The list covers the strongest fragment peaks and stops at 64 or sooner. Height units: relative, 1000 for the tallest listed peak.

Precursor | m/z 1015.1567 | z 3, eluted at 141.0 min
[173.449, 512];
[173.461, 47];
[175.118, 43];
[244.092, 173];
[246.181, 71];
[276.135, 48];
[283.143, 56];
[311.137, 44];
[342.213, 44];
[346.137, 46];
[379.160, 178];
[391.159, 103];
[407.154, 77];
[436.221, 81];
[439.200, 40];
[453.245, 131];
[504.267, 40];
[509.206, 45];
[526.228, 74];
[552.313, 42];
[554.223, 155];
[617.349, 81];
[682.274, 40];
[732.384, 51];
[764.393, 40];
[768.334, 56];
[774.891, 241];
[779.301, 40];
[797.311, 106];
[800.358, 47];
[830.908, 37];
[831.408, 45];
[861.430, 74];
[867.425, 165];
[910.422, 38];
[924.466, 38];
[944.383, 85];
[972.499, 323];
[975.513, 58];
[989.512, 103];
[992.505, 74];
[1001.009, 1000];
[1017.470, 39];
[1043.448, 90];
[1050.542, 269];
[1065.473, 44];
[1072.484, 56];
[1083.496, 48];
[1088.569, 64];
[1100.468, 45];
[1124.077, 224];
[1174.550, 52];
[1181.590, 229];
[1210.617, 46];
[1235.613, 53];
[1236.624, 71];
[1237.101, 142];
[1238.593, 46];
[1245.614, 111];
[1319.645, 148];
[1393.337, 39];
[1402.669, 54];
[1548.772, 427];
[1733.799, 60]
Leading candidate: AGDYFQDFVGPLGQPSEFVKEDLEEVK (prob. 0.99)
Modified residues: none; Molecular formula: C139H203N31O46; Calculated monoisotopic mass: 3042.4498 Da; Mass error: -0.5 ppm; Share of listed intensity explained: 71%; Precursor neutral mass: 3042.448 Da
Peak identities: 244.092 = b3; 246.181 = y2; 276.135 = int(FQ); 283.143 = int(YF-CO); 311.137 = int(YF); 379.160 = a4; 391.159 = int(FQD); 407.154 = b4; 504.267 = y4; 526.228 = a5; 554.223 = b5; 617.349 = y5; 682.274 = b6; 732.384 = y6; 774.891 = y13^2; 779.301 = b7-H2O; 797.311 = b7; 867.425 = y15^2; 944.383 = b8; 972.499 = y17^2; 989.512 = y8; 992.505 = y18-NH3^2; 1001.009 = y18^2; 1043.448 = b9; 1050.542 = y19^2; 1083.496 = b20-NH3^2; 1088.569 = y9; 1100.468 = b10; 1124.077 = y20^2; 1181.590 = y21^2; 1236.624 = y22-H2O^2; 1237.101 = y22-NH3^2; 1245.614 = y22^2; 1548.772 = y13

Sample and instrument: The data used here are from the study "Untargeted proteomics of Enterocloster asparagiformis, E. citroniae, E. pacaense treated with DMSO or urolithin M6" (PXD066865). Experimental condition: material: cell lysate; treatment: vehicle (DMSO); time: 4 h. Digestion protease: trypsin. Mass spectrometer used: Orbitrap Fusion.